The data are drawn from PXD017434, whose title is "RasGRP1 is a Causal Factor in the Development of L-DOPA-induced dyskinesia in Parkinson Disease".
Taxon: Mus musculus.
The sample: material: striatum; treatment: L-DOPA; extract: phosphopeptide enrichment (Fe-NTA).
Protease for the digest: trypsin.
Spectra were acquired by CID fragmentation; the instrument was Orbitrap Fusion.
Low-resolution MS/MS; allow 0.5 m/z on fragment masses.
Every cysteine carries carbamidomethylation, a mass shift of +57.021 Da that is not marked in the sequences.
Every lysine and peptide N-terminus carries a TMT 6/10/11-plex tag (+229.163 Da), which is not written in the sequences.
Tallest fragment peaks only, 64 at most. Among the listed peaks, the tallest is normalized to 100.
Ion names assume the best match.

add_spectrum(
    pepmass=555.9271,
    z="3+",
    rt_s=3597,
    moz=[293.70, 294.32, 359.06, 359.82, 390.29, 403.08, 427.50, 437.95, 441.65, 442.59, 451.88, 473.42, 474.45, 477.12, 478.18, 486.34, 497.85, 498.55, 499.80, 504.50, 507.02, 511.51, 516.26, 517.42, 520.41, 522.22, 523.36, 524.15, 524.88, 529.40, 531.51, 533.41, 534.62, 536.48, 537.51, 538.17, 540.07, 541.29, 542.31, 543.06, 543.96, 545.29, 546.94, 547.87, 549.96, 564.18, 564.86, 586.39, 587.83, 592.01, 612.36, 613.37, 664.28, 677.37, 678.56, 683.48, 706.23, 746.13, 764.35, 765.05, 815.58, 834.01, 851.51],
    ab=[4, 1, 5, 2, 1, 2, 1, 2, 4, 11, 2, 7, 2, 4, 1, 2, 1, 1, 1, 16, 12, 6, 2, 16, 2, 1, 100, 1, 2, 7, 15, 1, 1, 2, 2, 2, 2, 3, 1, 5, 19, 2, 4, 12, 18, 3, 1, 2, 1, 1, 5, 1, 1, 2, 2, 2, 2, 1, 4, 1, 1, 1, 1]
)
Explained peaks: {"477.12": "y(5)", "564.18": "y(6) +S", "677.37": "y(7) +I", "764.35": "y(8) +S", "517.42": "b(2) +RM", "451.88": "b(5)²⁺ +S[Phospho]MS", "293.70": "b(3)-H3PO4²⁺", "359.06": "b(4)-H3PO4²⁺", "442.59": "b(5)-H2O²⁺", "523.36": "precursor-H3PO4³⁺", "549.96": "precursor-H2O³⁺", "478.18": "y(5) isotope"}
ID: RMS[Phospho]MSSISSGSAR [0.98]
Chemical formula: C59[13C]4H114N20[15N]O25PS2
Theoretical neutral mass: 1664.7578 Da
Explained intensity: 50%
Taxon: Mus musculus
Measured neutral mass: 1664.759 Da